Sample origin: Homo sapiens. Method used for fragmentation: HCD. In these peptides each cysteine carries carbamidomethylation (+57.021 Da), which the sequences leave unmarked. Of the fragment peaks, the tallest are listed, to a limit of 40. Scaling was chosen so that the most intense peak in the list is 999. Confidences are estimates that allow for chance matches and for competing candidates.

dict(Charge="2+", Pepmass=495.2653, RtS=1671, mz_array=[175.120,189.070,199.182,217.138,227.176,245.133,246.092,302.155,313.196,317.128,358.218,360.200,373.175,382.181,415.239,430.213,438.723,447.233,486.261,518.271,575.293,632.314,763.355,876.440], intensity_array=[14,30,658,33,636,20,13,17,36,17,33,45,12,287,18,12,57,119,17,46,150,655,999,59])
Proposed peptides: {"LLMGGASGGAR": "confident"}
Chemical formula: C40H72N14O13S
Theoretical neutral mass: 988.5124 Da
Mass error: +3.7 ppm
Bonds covered: 8 of 10
Protein: Basal cell adhesion molecule (BCAM, P50895)
Residues: 608-618
Organism: Homo sapiens
Residues whose order the peaks leave open: G8-A10
Interpreted peaks: 175.12 -> y1 | 360.20 -> y4 | 447.23 -> y5 | 518.27 -> y6 | 575.29 -> y7 | 632.31 -> y8 | 763.36 -> y9 | 382.18 -> y9++ | 876.44 -> y10 | 438.72 -> y10++ | 227.18 -> b2 | 358.22 -> b3 | 415.24 -> b4 | 373.18 -> y9-H2O++ | 199.18 -> a2 | 486.26 -> p-H2O++ | 189.07 -> internal-MG | 217.14 -> internal-LM-CO | 245.13 -> internal-LM | 246.09 -> internal-MGG | 302.16 -> internal-LMG | 317.13 -> internal-MGGA